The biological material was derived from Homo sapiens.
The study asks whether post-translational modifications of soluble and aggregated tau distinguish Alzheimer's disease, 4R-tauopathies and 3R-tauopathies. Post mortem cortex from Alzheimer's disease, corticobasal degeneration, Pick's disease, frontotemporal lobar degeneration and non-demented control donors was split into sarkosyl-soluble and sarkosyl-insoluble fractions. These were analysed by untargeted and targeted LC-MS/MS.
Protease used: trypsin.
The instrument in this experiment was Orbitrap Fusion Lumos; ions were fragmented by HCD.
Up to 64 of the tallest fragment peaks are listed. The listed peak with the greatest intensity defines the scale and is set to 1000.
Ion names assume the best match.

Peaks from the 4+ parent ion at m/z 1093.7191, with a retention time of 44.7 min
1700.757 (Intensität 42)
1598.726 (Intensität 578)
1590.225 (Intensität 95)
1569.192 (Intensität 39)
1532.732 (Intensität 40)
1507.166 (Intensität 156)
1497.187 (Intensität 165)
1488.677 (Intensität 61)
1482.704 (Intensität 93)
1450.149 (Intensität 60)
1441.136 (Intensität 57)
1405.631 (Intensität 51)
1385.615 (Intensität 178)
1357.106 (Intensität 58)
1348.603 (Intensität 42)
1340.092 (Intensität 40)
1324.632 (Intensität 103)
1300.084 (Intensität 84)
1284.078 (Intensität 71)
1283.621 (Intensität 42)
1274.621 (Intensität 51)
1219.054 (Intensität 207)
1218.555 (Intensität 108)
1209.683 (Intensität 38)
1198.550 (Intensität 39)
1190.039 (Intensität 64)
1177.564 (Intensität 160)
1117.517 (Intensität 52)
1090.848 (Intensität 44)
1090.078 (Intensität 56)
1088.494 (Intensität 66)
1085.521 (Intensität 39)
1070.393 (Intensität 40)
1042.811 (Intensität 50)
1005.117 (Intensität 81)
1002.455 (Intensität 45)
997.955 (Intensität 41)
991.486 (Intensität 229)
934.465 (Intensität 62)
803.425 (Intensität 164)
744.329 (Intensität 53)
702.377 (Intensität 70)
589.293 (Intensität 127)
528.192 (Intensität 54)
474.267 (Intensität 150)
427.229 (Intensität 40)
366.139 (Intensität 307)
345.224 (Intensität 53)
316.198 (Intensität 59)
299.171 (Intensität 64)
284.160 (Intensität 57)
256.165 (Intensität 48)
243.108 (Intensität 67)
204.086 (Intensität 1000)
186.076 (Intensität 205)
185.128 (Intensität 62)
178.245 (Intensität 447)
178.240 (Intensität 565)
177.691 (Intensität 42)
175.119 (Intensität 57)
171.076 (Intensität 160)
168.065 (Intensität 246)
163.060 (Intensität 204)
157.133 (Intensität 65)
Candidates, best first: none found
Neutral mass: 4370.847 Da